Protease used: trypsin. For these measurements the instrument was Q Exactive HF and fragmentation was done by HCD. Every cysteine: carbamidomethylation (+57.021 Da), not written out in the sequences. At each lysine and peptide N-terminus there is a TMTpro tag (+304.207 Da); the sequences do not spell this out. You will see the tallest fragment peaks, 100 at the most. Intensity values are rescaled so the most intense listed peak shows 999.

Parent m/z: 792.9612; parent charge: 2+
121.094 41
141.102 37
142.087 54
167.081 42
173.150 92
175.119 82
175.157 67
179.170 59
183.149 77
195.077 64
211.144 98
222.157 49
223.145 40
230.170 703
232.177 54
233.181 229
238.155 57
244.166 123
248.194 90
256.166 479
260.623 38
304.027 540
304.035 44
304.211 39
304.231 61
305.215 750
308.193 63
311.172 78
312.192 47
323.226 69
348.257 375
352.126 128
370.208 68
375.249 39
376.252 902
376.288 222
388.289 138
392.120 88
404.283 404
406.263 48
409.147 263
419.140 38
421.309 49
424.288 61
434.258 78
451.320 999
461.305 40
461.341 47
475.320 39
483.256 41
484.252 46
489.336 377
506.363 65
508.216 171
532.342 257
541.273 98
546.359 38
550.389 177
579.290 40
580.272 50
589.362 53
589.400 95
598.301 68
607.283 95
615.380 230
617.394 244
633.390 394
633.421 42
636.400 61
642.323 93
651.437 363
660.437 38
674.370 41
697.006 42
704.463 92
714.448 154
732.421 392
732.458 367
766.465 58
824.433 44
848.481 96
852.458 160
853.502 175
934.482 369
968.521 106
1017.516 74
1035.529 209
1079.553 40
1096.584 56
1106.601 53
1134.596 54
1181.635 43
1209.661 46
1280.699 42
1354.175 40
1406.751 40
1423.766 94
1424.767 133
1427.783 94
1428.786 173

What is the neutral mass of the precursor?
The value is 1583.908 Da, the product of (m/z − 1.00728) and 2.

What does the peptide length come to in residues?
Its length is 9 residues.

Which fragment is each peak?
y1 +K = 451.32 | y2 +V = 550.39 | y3 +T = 651.44 | y4 +D = 766.47 | y5 +S = 853.50 | y6 +D = 968.52 | y7 +Q = 1096.58 | y8 +L = 1209.66 | b1 +A = 376.25 | b2 +L = 489.34 | b3 +Q = 617.39 | b4 +D = 732.42 | b6 +SD = 934.48 | b7 +T = 1035.53 | b8 +V = 1134.60 | y3-18 = 633.42 | y7-17 = 1079.55 | b7-18 = 1017.52 | a1 = 348.26 | a2 = 461.34 | a3 = 589.40 | a8 = 1106.60 | internal DSDT = 419.14 | cleaved tag = 305.22

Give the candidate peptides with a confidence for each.
ALQDSDTVK
Probability: 99%
Alternative assignments: none

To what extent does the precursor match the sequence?
theoretical_mz=792.9581; error=+4.0 ppm.

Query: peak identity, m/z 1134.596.
Peak at m/z 1134.596, assigned b8: the first 8 residues (ALQDSDTV), charge 1+.

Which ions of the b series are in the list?
b1, b2, b3, b4, b6, b7 and b8.

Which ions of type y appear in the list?
y1, y2, y3, y4, y5, y6, y7 and y8.